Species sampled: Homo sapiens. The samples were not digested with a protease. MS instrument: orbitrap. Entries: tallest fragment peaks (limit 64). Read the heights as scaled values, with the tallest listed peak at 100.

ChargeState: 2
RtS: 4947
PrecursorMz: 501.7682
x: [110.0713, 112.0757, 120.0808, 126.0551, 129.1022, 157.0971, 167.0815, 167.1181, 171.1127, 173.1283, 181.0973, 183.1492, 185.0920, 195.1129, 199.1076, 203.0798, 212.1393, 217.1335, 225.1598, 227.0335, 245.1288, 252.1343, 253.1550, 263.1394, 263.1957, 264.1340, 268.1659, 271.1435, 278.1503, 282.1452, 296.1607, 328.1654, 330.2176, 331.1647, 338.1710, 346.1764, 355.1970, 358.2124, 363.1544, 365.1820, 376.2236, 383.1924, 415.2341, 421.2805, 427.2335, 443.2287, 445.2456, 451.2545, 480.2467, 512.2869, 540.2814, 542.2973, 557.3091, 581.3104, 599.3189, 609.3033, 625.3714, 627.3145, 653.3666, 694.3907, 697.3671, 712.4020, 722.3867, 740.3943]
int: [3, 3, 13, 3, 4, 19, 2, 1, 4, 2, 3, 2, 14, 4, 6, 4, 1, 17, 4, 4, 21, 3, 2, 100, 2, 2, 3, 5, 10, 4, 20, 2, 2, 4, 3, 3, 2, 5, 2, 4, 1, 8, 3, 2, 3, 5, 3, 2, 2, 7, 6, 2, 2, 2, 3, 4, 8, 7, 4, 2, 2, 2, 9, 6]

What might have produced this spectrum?
SPPTPFLPF (prob. 0.99)

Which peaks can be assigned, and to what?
[(120.08, "imm. F"), (157.10, "a2"), (167.08, "b2-H2O"), (167.12, "int(PP-CO)"), (171.11, "int(PT-CO)"), (181.10, "int(PT-H2O)"), (185.09, "b2"), (195.11, "int(PP)"), (199.11, "int(PT)"), (245.13, "y2-H2O"), (263.14, "y2"), (264.13, "b3-H2O"), (278.15, "int(PPT-H2O)"), (282.15, "b3"), (296.16, "int(PPT)"), (328.17, "int(TPF-H2O)"), (346.18, "int(TPF)"), (355.20, "a4"), (358.21, "y3-H2O"), (365.18, "b4-H2O"), (376.22, "y3"), (383.19, "b4"), (443.23, "int(PTPF)"), (480.25, "b5"), (540.28, "int(PPTPF)"), (599.32, "a6"), (609.30, "b6-H2O"), (627.31, "b6"), (653.37, "int(PPTPFL)"), (712.40, "a7"), (722.39, "b7-H2O"), (740.39, "b7")]

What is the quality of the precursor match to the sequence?
The calculated m/z equals 501.7684; accordingly, the error equals -0.4 ppm.

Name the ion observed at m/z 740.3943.
Peak at m/z 740.3943, assigned b7: the first 7 residues (SPPTPFL), charge 1+.

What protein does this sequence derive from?
Dr1-associated corepressor (DRAP1, Q14919), residues 171 to 179.

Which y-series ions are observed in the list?
y2 and y3.